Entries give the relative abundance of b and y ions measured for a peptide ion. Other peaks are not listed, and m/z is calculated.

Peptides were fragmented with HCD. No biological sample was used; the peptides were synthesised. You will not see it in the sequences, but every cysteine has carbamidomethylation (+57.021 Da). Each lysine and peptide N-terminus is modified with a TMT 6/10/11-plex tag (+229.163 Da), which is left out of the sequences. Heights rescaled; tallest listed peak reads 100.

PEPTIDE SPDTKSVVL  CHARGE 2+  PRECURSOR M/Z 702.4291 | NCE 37
231.170 6 y2+
317.202 72 b1+
494.297 18 b5++
529.282 52 b3+
537.813 54 b6++
544.332 4 y8++
587.348 100 b7++
630.330 5 b4+
636.882 82 b8++
774.529 6 y5+
875.576 29 y6+
987.588 2 b5+
990.603 3 y7+
1087.656 36 y8+

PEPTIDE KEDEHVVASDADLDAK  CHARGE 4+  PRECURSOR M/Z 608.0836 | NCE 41
358.739 1 b2++
366.538 16 b5+++
376.276 21 y1+
399.561 7 b6+++
416.252 23 b3++
432.583 3 b7+++
447.313 37 y2+
456.263 2 b8+++
480.774 37 b4++
523.616 3 b10+++
549.303 100 b5++
562.340 35 y3+
598.837 33 b6++
648.372 13 b7++
675.424 5 y4+
683.890 4 b8++
784.920 5 b10++
790.451 3 y5+
831.498 4 b3+
861.488 1 y6+
877.952 4 b12++
960.540 4 b4+
1097.599 2 b5+

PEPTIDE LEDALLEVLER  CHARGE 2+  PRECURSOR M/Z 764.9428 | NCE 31
175.119 76 y1+
304.162 4 y2+
343.254 40 b1+
417.246 4 y3+
472.297 30 b2+
516.314 43 y4+
587.324 100 b3+
645.357 6 y5+
658.361 17 b4+
758.441 12 y6+
771.445 38 b5+
871.525 5 y7+
884.529 24 b6+
942.562 65 y8+
1013.572 42 b7+
1057.589 16 y9+
1112.640 19 b8+
1186.631 19 y10+
1225.724 8 b9+

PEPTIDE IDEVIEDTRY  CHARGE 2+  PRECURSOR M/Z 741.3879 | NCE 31
182.081 2 y1+
343.254 9 b1+
439.230 96 y3+
458.281 17 b2+
554.257 5 y4+
587.324 14 b3+
650.851 10 b9++
683.299 2 y5+
686.392 18 b4+
796.384 3 y6+
799.476 15 b5+
895.452 5 y7+
928.519 13 b6+
1024.495 14 y8+
1043.546 100 b7+
1139.521 12 y9+
1144.594 3 b8+

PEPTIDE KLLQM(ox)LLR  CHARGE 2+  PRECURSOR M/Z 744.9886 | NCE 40
175.119 100 y1+
288.203 11 y2+
401.287 16 y3+
471.331 81 b4++
544.849 9 b5++
587.428 48 b1+
601.391 5 b6++
657.933 1 b7++
700.512 26 b2+
813.596 30 b3+
941.655 33 b4+
1088.690 2 b5+
1201.774 5 b6+
1314.858 2 b7+

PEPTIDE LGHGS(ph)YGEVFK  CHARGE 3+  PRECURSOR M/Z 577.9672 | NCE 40
262.176 1 y2++
269.171 28 b3++
297.682 16 b4++
343.254 12 b1+
376.276 100 y1+
381.181 7 b5++
400.276 24 b2+
491.223 5 b7++
523.344 98 y2+
537.335 22 b3+
555.745 4 b8++
594.356 6 b4+
622.413 34 y3+
751.455 9 y4+
808.477 15 y5+
971.540 2 y6+

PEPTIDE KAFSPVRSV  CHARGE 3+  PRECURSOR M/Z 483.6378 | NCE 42
118.086 5 y1+
205.118 12 y2+
294.218 15 b1++
329.736 17 b2++
361.219 6 y3+
403.270 33 b3++
446.786 100 b4++
460.288 3 y4+
495.313 4 b5++
544.847 20 b6++
557.341 16 y5+
587.428 2 b1+
644.373 11 y6+
791.441 8 y7+
862.478 17 y8+
892.566 4 b4+

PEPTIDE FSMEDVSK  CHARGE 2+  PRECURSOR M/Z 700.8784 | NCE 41
376.276 60 y1+
377.239 84 b1+
463.308 81 y2+
562.376 74 y3+
595.311 20 b3+
677.403 24 y4+
724.354 25 b4+
806.446 9 y5+
839.381 100 b5+
937.486 5 y6+
1024.518 9 y7+

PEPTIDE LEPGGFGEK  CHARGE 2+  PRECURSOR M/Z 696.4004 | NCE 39
343.254 79 b1+
376.276 42 y1+
460.756 4 y7++
472.297 100 b2+
505.318 8 y2+
562.340 23 y3+
569.350 3 b3+
626.371 4 b4+
683.393 6 b5+
709.408 8 y4+
766.430 10 y5+
823.451 10 y6+
830.461 3 b6+
887.482 2 b7+
920.504 58 y7+
1016.525 4 b8+
1049.547 8 y8+

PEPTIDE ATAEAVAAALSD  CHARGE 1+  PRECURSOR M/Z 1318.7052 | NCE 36
221.077 1 y2+
301.207 18 b1+
402.255 20 b2+
473.292 22 b3+
602.335 80 b4+
673.372 100 b5+
772.440 58 b6+
843.477 50 b7+
914.514 32 b8+
985.552 15 b9+
1098.636 2 b10+

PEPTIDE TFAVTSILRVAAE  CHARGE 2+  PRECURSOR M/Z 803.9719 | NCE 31
148.060 16 y1+
219.098 13 y2+
331.218 94 b1+
478.286 49 b2+
545.304 11 y5+
549.323 75 b3+
609.874 67 b9++
648.392 67 b4+
658.388 15 y6+
659.408 38 b10++
694.927 72 b11++
730.445 100 b12++
749.440 21 b5+
771.472 10 y7+
836.472 28 b6+
858.504 21 y8+
949.556 17 b7+
959.552 60 y9+
1058.620 30 y10+
1062.640 11 b8+
1129.658 34 y11+
1276.726 36 y12+

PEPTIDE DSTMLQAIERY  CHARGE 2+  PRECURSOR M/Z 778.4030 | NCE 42
182.081 21 y1+
338.182 22 y2+
345.197 29 b1+
432.229 11 b2+
467.225 5 y3+
533.277 38 b3+
651.346 7 y5+
664.317 100 b4+
687.866 7 b10++
777.401 53 b5+
779.405 6 y6+
892.489 7 y7+
905.460 43 b6+
976.497 25 b7+
1023.529 6 y8+
1089.581 5 b8+
1124.577 5 y9+
1211.609 27 y10+
1218.624 10 b9+